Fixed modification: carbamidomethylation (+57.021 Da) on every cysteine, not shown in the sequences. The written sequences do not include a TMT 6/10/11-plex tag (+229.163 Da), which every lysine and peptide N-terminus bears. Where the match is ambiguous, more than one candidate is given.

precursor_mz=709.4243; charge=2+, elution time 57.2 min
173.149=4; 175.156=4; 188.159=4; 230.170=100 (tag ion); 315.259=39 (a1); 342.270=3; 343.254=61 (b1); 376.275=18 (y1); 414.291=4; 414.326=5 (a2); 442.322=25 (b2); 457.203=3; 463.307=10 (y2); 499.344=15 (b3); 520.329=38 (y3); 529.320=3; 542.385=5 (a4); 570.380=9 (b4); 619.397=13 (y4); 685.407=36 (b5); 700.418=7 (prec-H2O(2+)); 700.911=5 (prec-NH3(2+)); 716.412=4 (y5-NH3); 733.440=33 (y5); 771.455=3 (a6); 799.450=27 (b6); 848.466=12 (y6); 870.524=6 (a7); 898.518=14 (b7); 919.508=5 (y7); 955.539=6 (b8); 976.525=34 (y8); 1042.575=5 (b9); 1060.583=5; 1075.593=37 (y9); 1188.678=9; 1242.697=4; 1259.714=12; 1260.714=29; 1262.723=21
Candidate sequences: {"IVGADNVGSK": "very high"}
PTMs: only the fixed ones
Molecular formula: C56[13C]8H110N14[15N]2O19
Calculated monoisotopic mass: 1416.8342 Da
Mass error: -0.1 ppm
Intensity explained: 85%
Protein match: Large ribosomal subunit protein uL10 (Rplp0, P14869)
Location: 29-38
Termini: one end was not made by the enzyme
Order taken from the database: none

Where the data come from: The sample comes from Mus musculus. The sample: material: jejunal tissue. The digest was prepared with trypsin. The peptide ions were fragmented by HCD; the mass spectrometer was Orbitrap Fusion Lumos.